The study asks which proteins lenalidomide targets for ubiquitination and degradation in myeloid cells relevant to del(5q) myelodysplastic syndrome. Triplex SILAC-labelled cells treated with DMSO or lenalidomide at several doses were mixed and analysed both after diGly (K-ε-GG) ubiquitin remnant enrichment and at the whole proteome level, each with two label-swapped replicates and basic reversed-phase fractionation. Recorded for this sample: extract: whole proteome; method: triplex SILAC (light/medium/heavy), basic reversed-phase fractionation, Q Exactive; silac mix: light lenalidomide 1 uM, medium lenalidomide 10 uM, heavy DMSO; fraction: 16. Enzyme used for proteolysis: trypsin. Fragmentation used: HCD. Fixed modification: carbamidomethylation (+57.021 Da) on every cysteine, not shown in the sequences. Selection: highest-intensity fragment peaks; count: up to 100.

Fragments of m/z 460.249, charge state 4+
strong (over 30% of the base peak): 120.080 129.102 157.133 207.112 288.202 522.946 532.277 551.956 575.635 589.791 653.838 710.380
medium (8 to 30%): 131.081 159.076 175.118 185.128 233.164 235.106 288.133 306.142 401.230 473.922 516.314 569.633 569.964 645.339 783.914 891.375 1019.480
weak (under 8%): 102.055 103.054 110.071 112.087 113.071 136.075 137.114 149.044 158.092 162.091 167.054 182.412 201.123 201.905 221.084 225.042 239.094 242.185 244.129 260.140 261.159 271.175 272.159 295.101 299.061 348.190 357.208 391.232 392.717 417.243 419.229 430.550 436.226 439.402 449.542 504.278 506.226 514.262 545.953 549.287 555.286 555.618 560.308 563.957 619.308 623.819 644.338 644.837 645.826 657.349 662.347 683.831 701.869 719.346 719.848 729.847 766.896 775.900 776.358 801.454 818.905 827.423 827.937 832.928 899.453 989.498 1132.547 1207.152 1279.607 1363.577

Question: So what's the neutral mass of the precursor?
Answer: The value is 1836.967 Da, the product of (m/z − 1.00728) and 4.

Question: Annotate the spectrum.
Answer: 653.838 = y10(2+) | 710.380 = y11(2+) | 120.080 = imm. F | 575.635 = y14(3+) | 589.791 = y9(2+) | 551.956 = y13(3+) | 288.202 = y2 | 207.112 = internal SF-CO | 157.133 = a2 | 532.277 = y8(2+) | 522.946 = y12(3+) | 783.914 = y12(2+) | 235.106 = internal SF | 288.133 = internal ASF-H2O | 185.128 = b2 | 175.118 = y1 | 401.230 = y6(2+) | 306.142 = internal ASF | 233.164 = internal FL-CO | 473.922 = y11(3+) | 159.076 = internal AS | 131.081 = internal AS-CO | 516.314 = y4 | 555.618 = b14(3+) M+1 | 827.423 = y13(2+) | 242.185 = internal LK | 701.869 = y11-NH3(2+) | 555.286 = b14(3+) | 436.226 = y10(3+) | 158.092 = y1-NH3 | 417.243 = y3 | 644.837 = y10-H2O(2+) | 391.232 = a4 | 775.900 = b13(2+) | 514.262 = internal REVE | 261.159 = internal FL | 271.175 = y2-NH3 | 419.229 = b4 | 899.453 = y7-NH3 | 112.087 = imm. R-NH3 | 102.055 = imm. E | 348.190 = internal SFL | 801.454 = y6 | 244.129 = internal KD | 506.226 = internal KDFD | 272.159 = b3 | 392.717 = y6-NH3(2+) | 504.278 = internal FLKD

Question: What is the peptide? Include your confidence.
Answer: LASFLKDFDREVEIR, probability 99%

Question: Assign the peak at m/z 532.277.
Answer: m/z 532.277 represents y8(2+), namely the last 8 residues (FDREVEIR), charge 2+.

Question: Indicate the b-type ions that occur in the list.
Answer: b2, b3, b4, b13 and b14.

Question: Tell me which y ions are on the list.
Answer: y1, y2, y3, y4, y6, y8, y9, y10, y11, y12, y13 and y14.